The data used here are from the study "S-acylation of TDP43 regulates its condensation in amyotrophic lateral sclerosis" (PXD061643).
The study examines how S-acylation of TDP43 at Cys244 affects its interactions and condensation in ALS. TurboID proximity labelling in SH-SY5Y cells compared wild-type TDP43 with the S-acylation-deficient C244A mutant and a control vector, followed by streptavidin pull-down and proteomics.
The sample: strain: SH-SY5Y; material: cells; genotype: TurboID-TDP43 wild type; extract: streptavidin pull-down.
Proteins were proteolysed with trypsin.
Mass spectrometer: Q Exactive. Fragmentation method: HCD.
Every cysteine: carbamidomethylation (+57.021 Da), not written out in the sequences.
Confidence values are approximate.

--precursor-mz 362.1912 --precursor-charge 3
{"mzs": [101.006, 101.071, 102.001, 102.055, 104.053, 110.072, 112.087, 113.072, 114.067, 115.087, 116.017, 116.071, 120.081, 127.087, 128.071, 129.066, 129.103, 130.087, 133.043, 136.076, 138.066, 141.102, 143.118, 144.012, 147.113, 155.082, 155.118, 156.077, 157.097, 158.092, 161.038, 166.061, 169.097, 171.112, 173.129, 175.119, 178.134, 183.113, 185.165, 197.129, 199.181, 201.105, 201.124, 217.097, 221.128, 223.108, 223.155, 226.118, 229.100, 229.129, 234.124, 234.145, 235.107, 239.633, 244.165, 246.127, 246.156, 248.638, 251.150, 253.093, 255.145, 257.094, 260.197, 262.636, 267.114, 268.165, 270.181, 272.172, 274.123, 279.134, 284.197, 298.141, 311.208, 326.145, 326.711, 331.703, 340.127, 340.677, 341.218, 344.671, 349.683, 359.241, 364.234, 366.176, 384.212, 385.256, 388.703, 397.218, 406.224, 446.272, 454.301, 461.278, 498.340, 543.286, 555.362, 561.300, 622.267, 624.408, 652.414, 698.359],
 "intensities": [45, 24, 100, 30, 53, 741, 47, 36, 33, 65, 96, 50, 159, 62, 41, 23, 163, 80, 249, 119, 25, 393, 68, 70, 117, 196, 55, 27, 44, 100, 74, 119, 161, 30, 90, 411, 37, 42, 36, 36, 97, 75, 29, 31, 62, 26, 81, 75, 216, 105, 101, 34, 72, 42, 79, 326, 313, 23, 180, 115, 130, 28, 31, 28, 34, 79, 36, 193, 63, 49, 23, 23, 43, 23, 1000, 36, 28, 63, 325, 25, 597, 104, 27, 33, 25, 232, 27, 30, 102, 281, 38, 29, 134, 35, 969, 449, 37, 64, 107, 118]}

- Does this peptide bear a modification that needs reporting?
  No reportable modification.

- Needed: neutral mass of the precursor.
  1083.552 Da, calculated as (m/z − 1.00728) × 3.

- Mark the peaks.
  y1 +R	175.119
y2 +A	246.156
y3 +I	359.241
y4 +S	446.272
y5 +D	561.300
y6 +H	698.359
y6²⁺	349.683
y7²⁺ +L	406.224
b2 +CL	274.123
b4²⁺ +LH	262.636
y1-NH3	158.092
y2-NH3	229.129
y5-H2O	543.286
y6-H2O²⁺	340.677
y7-H2O²⁺	397.218
a1	133.043
a2	246.127
int(HDS)	340.127
int(LLH)	364.234
int(LHD)	366.176
immonium H	110.072
immonium R-NH3	112.087

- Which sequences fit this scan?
  CLLHDSIAR
Confidence: near certain, 99%

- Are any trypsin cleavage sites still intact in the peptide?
  It has none.

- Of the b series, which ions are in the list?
  b2 and b4.

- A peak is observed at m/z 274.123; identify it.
  Peak at m/z 274.123, assigned b2: the first 2 residues (CL), charge 1+.

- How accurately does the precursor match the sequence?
  Error in ppm: +2.1 (calculated m/z 362.1904).